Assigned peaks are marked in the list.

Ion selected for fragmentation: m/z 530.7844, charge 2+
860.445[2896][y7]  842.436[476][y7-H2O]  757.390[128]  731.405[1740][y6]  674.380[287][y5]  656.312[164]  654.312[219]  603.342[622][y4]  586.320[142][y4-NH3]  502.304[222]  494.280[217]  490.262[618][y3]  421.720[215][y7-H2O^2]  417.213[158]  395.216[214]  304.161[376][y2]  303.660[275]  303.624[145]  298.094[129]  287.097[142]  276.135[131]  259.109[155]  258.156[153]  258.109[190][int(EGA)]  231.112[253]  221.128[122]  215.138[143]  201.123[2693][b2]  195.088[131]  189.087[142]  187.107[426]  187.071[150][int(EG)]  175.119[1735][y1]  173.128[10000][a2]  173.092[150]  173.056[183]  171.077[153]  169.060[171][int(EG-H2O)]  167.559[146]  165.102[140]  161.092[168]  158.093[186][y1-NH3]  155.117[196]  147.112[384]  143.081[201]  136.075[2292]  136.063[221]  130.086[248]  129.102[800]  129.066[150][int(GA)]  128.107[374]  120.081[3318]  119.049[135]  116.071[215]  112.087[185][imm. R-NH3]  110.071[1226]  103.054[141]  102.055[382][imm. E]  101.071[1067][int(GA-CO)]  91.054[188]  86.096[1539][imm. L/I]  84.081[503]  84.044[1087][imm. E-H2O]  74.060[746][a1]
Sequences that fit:
#1 TVEGALK(+58.01)ER - 0.75

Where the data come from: Species in the dataset: Caenorhabditis elegans and Homo sapiens. Proteins were digested with trypsin. Run on Q Exactive HF, fragmented with HCD.